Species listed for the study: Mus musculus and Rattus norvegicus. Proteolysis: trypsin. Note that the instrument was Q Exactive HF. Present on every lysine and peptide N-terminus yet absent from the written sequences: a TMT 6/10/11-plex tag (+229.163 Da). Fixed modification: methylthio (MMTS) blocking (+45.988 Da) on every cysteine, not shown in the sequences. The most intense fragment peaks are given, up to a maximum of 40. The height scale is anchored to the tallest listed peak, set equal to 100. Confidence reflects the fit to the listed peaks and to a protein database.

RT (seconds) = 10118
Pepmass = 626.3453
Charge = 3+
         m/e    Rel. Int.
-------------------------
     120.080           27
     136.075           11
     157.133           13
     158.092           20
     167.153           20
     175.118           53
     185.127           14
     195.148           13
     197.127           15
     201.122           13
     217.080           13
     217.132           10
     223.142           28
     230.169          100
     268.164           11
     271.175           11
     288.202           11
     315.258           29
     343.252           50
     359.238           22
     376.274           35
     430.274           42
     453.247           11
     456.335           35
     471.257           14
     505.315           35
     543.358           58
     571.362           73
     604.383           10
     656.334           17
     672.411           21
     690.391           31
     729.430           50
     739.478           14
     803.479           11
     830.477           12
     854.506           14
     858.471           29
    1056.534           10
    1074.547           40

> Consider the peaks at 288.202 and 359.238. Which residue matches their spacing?
The observed gap, 71.036, agrees with the residue mass of alanine (A), 71.037.

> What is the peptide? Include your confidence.
LLDTGETDLM[+15.9949]LAALR, 0.99

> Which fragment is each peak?
y1 = 175.118, y2 = 288.202, y3 = 359.238, y4 = 430.274, y5 = 543.358, y6 = 690.391, y7 = 803.479, b1 = 343.252, b2 = 456.335, b3 = 571.362, b4 = 672.411, b5 = 729.430, b6 = 858.471, b8 = 1074.547, y1-NH3 = 158.092, y2-NH3 = 271.175, y7-CH4SO = 739.478, y8-CH4SO = 854.506, b8-H2O = 1056.534, a1 = 315.258, a6 = 830.477, int LA-CO = 157.133, int LA = 185.127, int DT = 217.080, cleaved tag = 230.169